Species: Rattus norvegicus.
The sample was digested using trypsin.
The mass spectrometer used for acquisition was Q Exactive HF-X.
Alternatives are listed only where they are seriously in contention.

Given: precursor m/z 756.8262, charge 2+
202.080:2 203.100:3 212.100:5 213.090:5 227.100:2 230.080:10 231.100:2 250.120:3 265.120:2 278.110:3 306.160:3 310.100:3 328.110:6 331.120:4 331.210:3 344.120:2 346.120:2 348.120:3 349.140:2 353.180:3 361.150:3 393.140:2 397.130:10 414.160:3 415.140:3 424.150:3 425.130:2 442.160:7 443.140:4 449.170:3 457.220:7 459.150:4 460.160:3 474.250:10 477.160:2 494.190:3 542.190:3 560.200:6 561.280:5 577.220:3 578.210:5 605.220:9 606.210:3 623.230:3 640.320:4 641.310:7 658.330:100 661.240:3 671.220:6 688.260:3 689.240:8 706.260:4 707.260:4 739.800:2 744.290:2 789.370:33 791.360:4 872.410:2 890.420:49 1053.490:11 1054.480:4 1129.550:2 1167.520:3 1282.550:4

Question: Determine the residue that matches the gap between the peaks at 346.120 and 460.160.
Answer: Measured gap 114.040 versus residue mass 114.043: a match to asparagine (N).

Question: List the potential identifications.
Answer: ETDNYTMPSPAMR (99%)

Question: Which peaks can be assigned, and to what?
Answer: a2 (203.100); b2-H2O (213.090); b2 (231.100); internal-YT (265.120); y2 (306.160); b3-H2O (328.110); b3 (346.120); internal-PSPA (353.180); internal-DNY (393.140); b4-H2O (442.160); b4-NH3 (443.140); y4-NH3 (457.220); b4 (460.160); y4 (474.250); internal-TDNY (494.190); y5 (561.280); b5-H2O (605.220); b5-NH3 (606.210); b5 (623.230); y6-H2O (640.320); y6-NH3 (641.310); y6 (658.330); b6-H2O (706.260); b6-NH3 (707.260); y7 (789.370); y8-H2O (872.410); y8 (890.420); y9 (1053.490); y10 (1167.520); y11 (1282.550)